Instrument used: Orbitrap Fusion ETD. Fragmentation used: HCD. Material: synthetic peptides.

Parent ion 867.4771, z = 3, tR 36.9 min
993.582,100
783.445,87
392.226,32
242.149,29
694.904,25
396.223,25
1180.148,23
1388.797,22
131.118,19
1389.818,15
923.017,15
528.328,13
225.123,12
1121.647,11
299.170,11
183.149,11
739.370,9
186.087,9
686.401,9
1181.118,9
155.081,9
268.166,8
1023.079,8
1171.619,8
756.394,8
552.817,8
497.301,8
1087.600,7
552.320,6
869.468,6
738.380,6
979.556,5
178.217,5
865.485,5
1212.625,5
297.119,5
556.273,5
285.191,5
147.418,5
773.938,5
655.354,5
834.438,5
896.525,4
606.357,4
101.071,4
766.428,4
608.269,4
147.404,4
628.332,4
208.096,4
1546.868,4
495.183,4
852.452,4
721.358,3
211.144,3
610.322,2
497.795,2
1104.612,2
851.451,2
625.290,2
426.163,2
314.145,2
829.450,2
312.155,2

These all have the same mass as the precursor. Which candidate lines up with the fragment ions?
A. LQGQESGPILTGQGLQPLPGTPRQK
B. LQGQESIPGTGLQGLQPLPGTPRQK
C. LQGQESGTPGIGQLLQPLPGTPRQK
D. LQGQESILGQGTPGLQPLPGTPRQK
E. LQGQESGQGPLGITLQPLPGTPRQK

Pick D, LQGQESILGQGTPGLQPLPGTPRQK. Matching b and y ions: 15 for A, 17 for B, 15 for C, 23 for D and 15 for E.

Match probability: 99%
Labelled peaks: {"528.328": "y4", "686.401": "y6", "783.445": "y7", "392.226": "y7^2", "896.525": "y8", "993.582": "y9", "497.301": "y9^2", "1121.647": "y10", "1388.797": "y13", "694.904": "y13^2", "1546.868": "y15", "773.938": "y15^2", "923.017": "y18^2", "979.556": "y19^2", "1023.079": "y20^2", "1087.600": "y21^2", "1180.148": "y23^2", "242.149": "b2", "299.170": "b3", "556.273": "b5", "756.394": "b7", "869.468": "b8", "1212.625": "b12", "766.428": "y7-NH3", "1104.612": "y10-NH3", "552.320": "y10-H2O^2", "552.817": "y10-NH3^2", "829.450": "y16-NH3^2", "1171.619": "y23-NH3^2", "225.123": "b2-NH3", "625.290": "b6-H2O", "738.380": "b7-H2O", "739.370": "b7-NH3", "851.451": "b8-H2O", "852.452": "b8-NH3", "155.081": "int(PG)", "183.149": "int(PL-CO)", "186.087": "int(QG)", "211.144": "int(PL)", "268.166": "int(PGL)", "314.145": "int(QGQ)", "396.223": "int(PGLQ)", "606.357": "int(PGLQPL)", "101.071": "immonium Q", "497.795": "y9^2 iso1", "1389.818": "y13 iso1"}